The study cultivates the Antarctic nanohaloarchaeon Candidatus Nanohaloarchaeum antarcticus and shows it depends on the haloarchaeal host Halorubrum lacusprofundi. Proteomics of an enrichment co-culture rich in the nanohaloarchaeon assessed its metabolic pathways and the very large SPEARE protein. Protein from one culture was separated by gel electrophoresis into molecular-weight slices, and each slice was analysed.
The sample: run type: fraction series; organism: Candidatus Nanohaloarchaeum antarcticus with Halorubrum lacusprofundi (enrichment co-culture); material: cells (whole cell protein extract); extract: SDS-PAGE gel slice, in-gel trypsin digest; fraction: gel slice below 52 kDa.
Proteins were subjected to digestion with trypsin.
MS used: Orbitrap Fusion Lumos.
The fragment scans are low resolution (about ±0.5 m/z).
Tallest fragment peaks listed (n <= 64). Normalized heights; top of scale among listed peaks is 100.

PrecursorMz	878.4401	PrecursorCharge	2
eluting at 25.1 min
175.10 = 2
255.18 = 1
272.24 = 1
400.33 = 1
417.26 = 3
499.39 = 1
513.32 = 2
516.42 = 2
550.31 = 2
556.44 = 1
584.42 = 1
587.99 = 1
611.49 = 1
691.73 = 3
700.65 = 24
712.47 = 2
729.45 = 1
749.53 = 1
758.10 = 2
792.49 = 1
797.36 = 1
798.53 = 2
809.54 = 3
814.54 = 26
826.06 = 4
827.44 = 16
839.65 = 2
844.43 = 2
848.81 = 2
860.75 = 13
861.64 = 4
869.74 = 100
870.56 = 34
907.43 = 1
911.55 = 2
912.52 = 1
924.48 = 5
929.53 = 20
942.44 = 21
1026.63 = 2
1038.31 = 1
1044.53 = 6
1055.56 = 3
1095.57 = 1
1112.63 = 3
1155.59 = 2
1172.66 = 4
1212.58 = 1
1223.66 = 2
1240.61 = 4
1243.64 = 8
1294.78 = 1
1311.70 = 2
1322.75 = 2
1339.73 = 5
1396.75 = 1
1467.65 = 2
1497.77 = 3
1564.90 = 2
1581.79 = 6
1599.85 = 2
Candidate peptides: {"QLDRAQDDLGQVGANR": "99%"}
PTMs: none
Chemical formula: C70H118N26O27
Calculated mass: 1754.8660 Da
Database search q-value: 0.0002
Neutral mass: 1754.866 Da
Labelled peaks:
ion	m/z
y1	175.10
y4	417.26
y8	814.54
y9	929.53
y10	1044.53
y11	1172.66
y12	1243.64
y13(2+)	700.65
b4	513.32
b7	827.44
b8	942.44
b9	1055.56
b10	1112.63
b11	1240.61
b12	1339.73
b13	1396.75
b14	1467.65
b15	1581.79
y9-H2O	911.55
y11-NH3	1155.59
y14-NH3	1497.77
b7-H2O	809.54
b8-H2O	924.48
b15-NH3	1564.90
a12	1311.70
precursor-H2O(2+)	869.74